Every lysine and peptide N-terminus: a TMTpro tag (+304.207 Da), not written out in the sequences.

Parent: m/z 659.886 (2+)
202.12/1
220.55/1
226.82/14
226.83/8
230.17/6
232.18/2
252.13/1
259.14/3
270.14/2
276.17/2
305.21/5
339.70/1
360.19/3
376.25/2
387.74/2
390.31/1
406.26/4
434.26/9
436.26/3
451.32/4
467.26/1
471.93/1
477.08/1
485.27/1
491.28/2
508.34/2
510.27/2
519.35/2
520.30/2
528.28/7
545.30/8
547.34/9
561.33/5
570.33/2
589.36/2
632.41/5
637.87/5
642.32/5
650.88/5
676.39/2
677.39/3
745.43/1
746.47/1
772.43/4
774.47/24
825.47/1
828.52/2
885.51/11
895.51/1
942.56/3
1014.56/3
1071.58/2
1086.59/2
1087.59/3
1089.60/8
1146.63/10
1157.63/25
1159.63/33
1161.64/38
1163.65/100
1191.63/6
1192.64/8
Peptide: ELLNPATTR
P(correct): 0.99
Modifications: only the fixed ones
Formula: C51[13C]7H100N14[15N]2O18
Order not shown by the fragments: L3-N4, P5-A6, T8-R9
Marked peaks:
202.12/1 <unknown>
220.55/1 <unknown>
226.82/14 <unknown>
226.83/8 <unknown>
230.17/6 <unknown>
232.18/2 <unknown>
252.13/1 <int(PAT-H2O)>
259.14/3 <y2-NH3>
270.14/2 <int(PAT)>
276.17/2 <y2>
305.21/5 <intact tag>
339.70/1 <unknown>
360.19/3 <y3-NH3>
376.25/2 <unknown>
387.74/2 <unknown>
390.31/1 <unknown>
406.26/4 <a1>
434.26/9 <b1>
436.26/3 <unknown>
451.32/4 <unknown>
467.26/1 <unknown>
471.93/1 <unknown>
477.08/1 <unknown>
485.27/1 <unknown>
491.28/2 <unknown>
508.34/2 <unknown>
510.27/2 <unknown>
519.35/2 <a2>
520.30/2 <unknown>
528.28/7 <y5-NH3>
545.30/8 <y5>
547.34/9 <b2>
561.33/5 <unknown>
570.33/2 <unknown>
589.36/2 <unknown>
632.41/5 <unknown>
637.87/5 <unknown>
642.32/5 <y6-NH3>
650.88/5 <p-H2O²⁺>
676.39/2 <unknown>
677.39/3 <unknown>
745.43/1 <unknown>
746.47/1 <a4>
772.43/4 <y7>
774.47/24 <b4>
825.47/1 <unknown>
828.52/2 <unknown>
885.51/11 <y8>
895.51/1 <unknown>
942.56/3 <b6>
1014.56/3 <unknown>
1071.58/2 <unknown>
1086.59/2 <unknown>
1087.59/3 <unknown>
1089.60/8 <unknown>
1146.63/10 <unknown>
1157.63/25 <unknown>
1159.63/33 <unknown>
1161.64/38 <unknown>
1163.65/100 <unknown>
1191.63/6 <unknown>
1192.64/8 <unknown>

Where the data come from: enzyme=trypsin. Instrument of acquisition: Orbitrap Fusion Lumos.